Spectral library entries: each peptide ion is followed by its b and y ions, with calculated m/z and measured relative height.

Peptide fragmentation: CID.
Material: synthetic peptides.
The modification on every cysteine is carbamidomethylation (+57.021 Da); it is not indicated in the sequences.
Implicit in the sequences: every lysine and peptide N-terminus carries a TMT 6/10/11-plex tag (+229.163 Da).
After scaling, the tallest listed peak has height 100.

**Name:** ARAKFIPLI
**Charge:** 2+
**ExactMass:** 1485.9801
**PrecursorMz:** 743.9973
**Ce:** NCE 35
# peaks
342.24 | 10 [y(3)]
443.31 | 4 [b(4) 2+]
455.32 | 2 [y(4)]
457.31 | 2 [b(2)]
515.85 | 1 [y(7) 2+]
516.84 | 26 [b(5) 2+]
573.38 | 100 [b(6) 2+]
621.91 | 34 [b(7) 2+]
678.45 | 69 [b(8) 2+]
885.60 | 1 [b(4)]
959.65 | 1 [y(6)]
1030.69 | 3 [y(7)]
1032.67 | 5 [b(5)]
1145.76 | 43 [b(6)]

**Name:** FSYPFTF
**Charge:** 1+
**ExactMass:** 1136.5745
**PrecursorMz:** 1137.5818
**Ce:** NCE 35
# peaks
377.24 | 8 [b(1)]
414.20 | 2 [y(3)]
464.27 | 19 [b(2)]
511.26 | 11 [y(4)]
627.33 | 53 [b(3)]
674.32 | 3 [y(5)]
724.39 | 5 [b(4)]
871.46 | 23 [b(5)]
972.50 | 100 [b(6)]

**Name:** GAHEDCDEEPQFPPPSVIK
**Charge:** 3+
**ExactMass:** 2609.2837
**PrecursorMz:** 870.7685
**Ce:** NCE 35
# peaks
376.28 | 16 [y(1)]
386.76 | 4 [y(5) 2+]
435.29 | 13 [y(6) 2+]
483.81 | 90 [y(7) 2+]
489.36 | 11 [y(2)]
495.29 | 1 [b(3)]
507.71 | 4 [b(7) 2+]
557.35 | 9 [y(8) 2+]
572.23 | 3 [b(8) 2+]
588.43 | 6 [y(3)]
636.75 | 22 [b(9) 2+]
669.90 | 26 [y(10) 2+]
675.46 | 8 [y(4)]
685.28 | 4 [b(10) 2+]
734.42 | 1 [y(11) 2+]
739.36 | 4 [b(5)]
749.31 | 37 [b(11) 2+]
772.51 | 31 [y(5)]
798.95 | 1 [y(12) 2+]
822.84 | 100 [b(12) 2+]
856.46 | 7 [y(13) 2+]
919.90 | 36 [b(14) 2+]
966.62 | 96 [y(7)]
968.42 | 5 [b(15) 2+]
1011.94 | 1 [b(16) 2+]
1014.41 | 3 [b(7)]
1113.69 | 6 [y(8)]
1118.01 | 6 [b(18) 2+]
1127.04 | 2 [y(17) 2+]
1143.46 | 3 [b(8)]
1272.50 | 29 [b(9)]
1338.80 | 1 [y(10)]
1644.68 | 4 [b(12)]

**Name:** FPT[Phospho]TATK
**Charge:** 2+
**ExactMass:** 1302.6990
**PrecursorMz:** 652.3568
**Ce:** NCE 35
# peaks
376.28 | 26 [y(1)]
377.24 | 100 [b(1)]
415.71 | 3 [y(5) 2+]
474.29 | 3 [b(2)]
477.32 | 34 [y(2)]
548.36 | 27 [y(3)]
756.35 | 4 [b(4)]
827.39 | 7 [b(5)]
830.42 | 38 [y(5)]
927.47 | 42 [y(6)]
928.44 | 13 [b(6)]

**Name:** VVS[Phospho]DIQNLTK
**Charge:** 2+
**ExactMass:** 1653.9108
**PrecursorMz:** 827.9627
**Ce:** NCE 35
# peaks
329.24 | 21 [b(1)]
376.28 | 100 [y(1)]
416.76 | 8 [y(5) 2+]
428.31 | 21 [b(2)]
473.30 | 41 [y(6) 2+]
477.32 | 27 [y(2)]
590.41 | 24 [y(3)]
595.31 | 8 [b(3)]
614.31 | 10 [y(8) 2+]
663.85 | 38 [y(9) 2+]
704.45 | 46 [y(4)]
710.33 | 56 [b(4)]
832.51 | 6 [y(5)]
945.59 | 89 [y(6)]
951.47 | 19 [b(6)]
1060.62 | 41 [y(7)]
1065.52 | 13 [b(7)]
1178.60 | 14 [b(8)]
1227.62 | 17 [y(8)]
1279.65 | 16 [b(9)]
1326.69 | 5 [y(9)]